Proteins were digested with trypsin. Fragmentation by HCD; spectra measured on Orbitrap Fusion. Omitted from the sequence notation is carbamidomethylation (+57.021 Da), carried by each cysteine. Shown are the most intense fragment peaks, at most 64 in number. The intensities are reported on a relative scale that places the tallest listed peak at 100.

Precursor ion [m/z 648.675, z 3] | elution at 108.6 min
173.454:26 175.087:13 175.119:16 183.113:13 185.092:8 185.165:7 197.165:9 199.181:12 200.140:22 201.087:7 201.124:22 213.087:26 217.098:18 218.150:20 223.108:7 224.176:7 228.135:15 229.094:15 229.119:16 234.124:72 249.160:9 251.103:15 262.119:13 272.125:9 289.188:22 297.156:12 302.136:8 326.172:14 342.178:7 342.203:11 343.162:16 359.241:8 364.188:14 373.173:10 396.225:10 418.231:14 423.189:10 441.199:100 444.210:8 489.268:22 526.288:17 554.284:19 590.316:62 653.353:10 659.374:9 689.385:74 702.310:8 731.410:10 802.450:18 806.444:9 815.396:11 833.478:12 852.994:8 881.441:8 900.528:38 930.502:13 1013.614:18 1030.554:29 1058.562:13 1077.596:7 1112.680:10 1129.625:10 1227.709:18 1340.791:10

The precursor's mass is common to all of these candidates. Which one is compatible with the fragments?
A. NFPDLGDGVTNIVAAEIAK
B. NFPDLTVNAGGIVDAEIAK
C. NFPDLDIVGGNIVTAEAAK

Chosen: C (NFPDLDIVGGNIVTAEAAK). Matched b and y ions: 2 for A, 2 for B and 11 for C.

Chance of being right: 0.99
Explained peaks: y2-H2O (200.140) | y2-NH3 (201.124) | y2 (218.150) | GGN internal (229.094) | a2 (234.124) | b2 (262.119) | AEA internal (272.125) | y3 (289.188) | TAE internal (302.136) | PDL internal (326.172) | GGNI internal (342.178) | LDI internal (342.203) | AEAA internal (343.162) | TAEA internal (373.173) | y4 (418.231) | PDLD internal (441.199) | y5 (489.268) | PDLDI internal (554.284) | y6 (590.316) | PDLDIV internal (653.353) | y7 (689.385) | b6 (702.310) | b7 (815.396) | y11 (1030.554) | y12 (1129.625)